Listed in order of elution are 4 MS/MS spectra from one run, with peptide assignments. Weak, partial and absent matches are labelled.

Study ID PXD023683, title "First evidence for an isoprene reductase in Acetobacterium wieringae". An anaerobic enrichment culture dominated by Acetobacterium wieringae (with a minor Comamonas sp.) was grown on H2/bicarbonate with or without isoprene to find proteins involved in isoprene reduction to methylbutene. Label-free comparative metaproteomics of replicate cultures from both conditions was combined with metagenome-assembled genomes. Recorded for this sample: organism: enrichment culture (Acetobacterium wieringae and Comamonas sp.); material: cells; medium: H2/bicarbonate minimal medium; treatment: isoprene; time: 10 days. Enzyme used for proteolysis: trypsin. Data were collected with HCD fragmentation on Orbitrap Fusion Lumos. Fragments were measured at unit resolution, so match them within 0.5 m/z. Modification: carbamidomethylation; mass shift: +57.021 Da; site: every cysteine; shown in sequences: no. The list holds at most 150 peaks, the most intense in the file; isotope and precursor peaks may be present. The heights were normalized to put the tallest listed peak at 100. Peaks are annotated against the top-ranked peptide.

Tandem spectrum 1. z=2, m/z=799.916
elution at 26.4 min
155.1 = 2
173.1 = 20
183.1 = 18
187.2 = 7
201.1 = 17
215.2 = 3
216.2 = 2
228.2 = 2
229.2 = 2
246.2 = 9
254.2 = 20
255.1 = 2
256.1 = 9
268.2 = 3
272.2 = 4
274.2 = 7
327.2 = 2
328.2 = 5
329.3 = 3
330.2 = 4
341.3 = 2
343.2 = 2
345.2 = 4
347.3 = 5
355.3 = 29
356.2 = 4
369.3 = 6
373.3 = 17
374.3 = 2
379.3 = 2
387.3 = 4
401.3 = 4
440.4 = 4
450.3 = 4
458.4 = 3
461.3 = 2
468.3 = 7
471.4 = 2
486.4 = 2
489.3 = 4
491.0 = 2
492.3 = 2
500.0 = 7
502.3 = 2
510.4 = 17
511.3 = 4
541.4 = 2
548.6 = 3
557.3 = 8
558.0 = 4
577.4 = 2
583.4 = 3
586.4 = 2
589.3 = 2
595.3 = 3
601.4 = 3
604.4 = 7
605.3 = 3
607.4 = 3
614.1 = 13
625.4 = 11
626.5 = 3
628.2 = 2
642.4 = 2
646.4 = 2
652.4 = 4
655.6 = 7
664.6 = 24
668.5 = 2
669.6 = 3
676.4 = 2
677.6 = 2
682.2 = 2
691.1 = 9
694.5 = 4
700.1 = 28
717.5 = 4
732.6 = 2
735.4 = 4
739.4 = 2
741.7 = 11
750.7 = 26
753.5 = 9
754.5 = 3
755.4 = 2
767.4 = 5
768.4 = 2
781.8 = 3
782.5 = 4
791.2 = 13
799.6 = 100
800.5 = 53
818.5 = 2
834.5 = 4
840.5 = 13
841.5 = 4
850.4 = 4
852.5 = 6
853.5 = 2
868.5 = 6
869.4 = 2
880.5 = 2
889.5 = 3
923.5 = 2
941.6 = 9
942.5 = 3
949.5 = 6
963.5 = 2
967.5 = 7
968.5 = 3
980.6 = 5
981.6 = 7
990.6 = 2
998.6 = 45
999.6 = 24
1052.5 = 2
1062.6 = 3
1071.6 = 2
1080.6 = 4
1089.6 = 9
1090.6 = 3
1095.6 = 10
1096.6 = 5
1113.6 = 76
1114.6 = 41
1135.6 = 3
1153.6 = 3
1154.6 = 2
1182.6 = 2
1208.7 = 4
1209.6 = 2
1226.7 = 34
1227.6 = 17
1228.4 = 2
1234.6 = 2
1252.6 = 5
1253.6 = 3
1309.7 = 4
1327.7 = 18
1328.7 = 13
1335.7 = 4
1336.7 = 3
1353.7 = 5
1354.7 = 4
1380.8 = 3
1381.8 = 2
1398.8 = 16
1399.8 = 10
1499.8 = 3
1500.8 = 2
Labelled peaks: 440.4 is y3 +QHR; 782.5 is y6 +LTK; 998.6 is y8 +ES; 500.0 is y8++; 1113.6 is y9 +D; 557.3 is y9++; 1226.7 is y10 +L; 614.1 is y10++; 1327.7 is y11 +T; 664.6 is y11++; 272.2 is b2 +RD; 373.3 is b3 +T; 486.4 is b4 +L; 601.4 is b5 +D; 652.4 is y5-NH3; 852.5 is y7-NH3; 980.6 is y8-H2O; 981.6 is y8-NH3; 1095.6 is y9-H2O; 1208.7 is y10-H2O; 1309.7 is y11-H2O; 655.6 is y11-H2O++; 254.2 is b2-H2O; 355.3 is b3-H2O; 468.3 is b4-H2O; 583.4 is b5-H2O; 345.2 is a3; 458.4 is a4; 791.2 is precursor-H2O++; 374.3 is b3 13C; 853.5 is y7-NH3 13C; 999.6 is y8 13C; 1114.6 is y9 13C; 1227.6 is y10 13C; 1328.7 is y11 13C
Leading candidate: RDTLDESLTKQHR [0.60] or LSATIGLPDADAEGLR [0.10]
Measured neutral mass: 1597.817 Da

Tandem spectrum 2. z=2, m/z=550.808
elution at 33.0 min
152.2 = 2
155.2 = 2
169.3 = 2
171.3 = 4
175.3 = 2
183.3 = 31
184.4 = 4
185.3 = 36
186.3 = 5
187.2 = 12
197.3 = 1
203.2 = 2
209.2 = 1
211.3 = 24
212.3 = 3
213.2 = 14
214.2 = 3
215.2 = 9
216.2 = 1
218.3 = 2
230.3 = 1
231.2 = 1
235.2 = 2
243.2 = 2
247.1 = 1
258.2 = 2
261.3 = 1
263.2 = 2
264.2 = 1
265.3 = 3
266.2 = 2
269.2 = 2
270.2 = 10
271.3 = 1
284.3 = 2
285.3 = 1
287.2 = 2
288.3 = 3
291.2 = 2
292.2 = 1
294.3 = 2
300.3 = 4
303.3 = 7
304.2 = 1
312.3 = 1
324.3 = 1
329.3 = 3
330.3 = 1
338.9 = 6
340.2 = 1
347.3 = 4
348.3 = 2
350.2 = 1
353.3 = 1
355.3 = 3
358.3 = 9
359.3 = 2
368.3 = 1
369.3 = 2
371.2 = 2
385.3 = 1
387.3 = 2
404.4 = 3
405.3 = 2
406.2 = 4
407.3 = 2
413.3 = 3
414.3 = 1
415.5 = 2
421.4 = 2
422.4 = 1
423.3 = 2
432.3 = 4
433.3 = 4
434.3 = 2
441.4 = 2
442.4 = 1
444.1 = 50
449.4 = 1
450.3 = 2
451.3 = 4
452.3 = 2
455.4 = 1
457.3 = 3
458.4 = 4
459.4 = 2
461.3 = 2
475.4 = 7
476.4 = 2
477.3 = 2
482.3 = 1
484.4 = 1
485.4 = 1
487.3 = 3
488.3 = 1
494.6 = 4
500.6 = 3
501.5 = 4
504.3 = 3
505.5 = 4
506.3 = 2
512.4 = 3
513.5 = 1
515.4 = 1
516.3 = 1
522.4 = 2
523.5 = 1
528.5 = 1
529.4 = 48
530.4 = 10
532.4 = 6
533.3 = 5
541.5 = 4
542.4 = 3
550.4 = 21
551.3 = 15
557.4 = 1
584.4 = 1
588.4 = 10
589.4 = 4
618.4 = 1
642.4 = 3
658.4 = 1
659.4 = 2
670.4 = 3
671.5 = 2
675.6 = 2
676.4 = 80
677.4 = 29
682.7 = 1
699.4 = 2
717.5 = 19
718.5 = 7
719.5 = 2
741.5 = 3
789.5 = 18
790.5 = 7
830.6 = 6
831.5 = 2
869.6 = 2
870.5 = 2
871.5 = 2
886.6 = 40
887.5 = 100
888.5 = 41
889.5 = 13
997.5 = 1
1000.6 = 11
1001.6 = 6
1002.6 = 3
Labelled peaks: 175.3 is y1 +R; 303.3 is y2 +Q; 432.3 is y3 +E; 529.4 is y4 +P; 676.4 is y5 +F; 789.5 is y6 +I; 886.6 is y7 +P; 444.1 is y7++; 215.2 is b2 +LT; 869.6 is y7-NH3; 294.3 is b3-H2O; 187.2 is a2; 284.3 is a3; 530.4 is y4 13C; 677.4 is y5 13C; 790.5 is y6 13C
Leading candidate: LTPIFPEQR [0.98]
Bond coverage: 7 of 8
Measured neutral mass: 1099.601 Da

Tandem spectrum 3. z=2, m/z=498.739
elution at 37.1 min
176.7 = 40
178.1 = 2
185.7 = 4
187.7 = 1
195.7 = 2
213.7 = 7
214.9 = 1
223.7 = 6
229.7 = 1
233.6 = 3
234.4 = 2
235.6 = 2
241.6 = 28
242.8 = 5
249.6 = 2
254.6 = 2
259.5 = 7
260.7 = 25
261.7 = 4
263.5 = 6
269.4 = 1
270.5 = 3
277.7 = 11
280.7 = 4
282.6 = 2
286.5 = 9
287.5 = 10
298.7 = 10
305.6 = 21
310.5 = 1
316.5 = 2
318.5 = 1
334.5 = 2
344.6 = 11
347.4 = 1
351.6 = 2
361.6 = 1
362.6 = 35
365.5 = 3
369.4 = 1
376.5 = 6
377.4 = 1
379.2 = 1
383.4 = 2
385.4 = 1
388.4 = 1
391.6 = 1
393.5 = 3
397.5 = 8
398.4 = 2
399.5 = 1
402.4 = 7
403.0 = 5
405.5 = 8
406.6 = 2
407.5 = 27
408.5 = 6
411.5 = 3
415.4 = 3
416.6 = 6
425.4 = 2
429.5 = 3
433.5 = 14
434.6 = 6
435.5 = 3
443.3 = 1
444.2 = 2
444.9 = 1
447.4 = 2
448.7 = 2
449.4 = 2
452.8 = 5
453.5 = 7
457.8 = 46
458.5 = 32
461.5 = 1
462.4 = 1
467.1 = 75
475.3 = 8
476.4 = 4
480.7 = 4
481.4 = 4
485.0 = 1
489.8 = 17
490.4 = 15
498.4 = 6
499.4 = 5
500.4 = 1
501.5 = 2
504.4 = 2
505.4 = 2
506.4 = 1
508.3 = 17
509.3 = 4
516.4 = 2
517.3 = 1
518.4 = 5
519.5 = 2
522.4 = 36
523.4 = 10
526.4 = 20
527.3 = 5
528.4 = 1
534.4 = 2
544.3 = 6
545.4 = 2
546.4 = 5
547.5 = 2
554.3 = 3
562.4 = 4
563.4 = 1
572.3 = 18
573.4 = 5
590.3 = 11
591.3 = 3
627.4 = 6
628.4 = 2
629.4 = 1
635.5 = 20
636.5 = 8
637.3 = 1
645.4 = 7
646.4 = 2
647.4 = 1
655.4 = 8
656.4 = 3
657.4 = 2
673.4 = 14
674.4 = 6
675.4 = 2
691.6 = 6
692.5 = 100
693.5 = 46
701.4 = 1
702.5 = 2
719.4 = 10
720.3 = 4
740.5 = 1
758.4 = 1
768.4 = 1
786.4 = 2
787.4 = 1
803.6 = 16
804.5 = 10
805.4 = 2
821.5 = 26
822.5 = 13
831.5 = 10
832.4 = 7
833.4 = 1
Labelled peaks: none
Leading candidate: unassigned
Measured neutral mass: 995.463 Da

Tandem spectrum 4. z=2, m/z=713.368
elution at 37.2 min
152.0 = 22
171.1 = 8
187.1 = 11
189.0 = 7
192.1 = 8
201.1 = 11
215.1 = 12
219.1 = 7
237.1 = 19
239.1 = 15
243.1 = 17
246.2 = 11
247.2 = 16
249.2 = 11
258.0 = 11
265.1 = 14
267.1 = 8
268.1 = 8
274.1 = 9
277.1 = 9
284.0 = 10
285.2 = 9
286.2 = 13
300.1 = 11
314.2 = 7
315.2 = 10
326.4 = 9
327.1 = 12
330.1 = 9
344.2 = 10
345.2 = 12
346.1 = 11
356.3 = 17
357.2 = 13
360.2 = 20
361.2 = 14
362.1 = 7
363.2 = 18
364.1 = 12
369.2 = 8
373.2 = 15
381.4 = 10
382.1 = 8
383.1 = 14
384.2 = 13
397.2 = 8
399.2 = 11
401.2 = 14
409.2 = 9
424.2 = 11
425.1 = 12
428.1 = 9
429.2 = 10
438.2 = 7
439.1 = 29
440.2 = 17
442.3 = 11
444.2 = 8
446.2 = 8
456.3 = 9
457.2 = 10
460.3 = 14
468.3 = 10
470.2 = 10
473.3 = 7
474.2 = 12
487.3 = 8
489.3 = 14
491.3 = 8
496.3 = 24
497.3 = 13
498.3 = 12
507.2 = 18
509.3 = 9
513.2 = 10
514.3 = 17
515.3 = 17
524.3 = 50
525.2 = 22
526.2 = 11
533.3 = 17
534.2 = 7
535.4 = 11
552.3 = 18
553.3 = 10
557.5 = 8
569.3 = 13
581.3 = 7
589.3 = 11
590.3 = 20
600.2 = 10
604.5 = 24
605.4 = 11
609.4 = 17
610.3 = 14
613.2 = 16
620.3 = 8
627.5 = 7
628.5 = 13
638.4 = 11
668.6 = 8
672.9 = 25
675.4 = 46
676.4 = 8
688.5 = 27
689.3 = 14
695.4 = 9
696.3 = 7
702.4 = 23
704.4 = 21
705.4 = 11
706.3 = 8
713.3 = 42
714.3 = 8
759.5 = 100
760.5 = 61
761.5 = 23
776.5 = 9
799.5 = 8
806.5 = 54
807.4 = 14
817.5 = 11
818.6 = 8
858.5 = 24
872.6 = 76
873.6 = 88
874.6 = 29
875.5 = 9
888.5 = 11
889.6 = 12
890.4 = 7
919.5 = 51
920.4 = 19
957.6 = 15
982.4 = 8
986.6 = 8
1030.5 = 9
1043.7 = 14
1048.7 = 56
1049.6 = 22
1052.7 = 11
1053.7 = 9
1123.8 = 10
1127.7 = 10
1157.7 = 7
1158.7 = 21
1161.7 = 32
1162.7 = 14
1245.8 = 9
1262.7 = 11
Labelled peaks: 363.2 is y3 +SEK; 533.3 is y5 +GL; 604.5 is y6 +A; 675.4 is y7 +A; 806.5 is y8 +M; 919.5 is y9 +L; 1048.7 is y10 +E; 1161.7 is y11 +I; 581.3 is y11++; 1262.7 is y12 +T; 265.1 is b2 +YT; 507.2 is b4 +IE; 620.3 is b5 +L; 247.2 is b2-H2O; 489.3 is b4-H2O; 237.1 is a2; 704.4 is precursor-H2O++; 534.2 is y5 13C; 605.4 is y6 13C; 676.4 is y7 13C; 807.4 is y8 13C; 920.4 is y9 13C; 1049.6 is y10 13C; 1162.7 is y11 13C
Leading candidate: YTIELMAAGLSEK [0.99]
Bond coverage: 9 of 12
Measured neutral mass: 1424.721 Da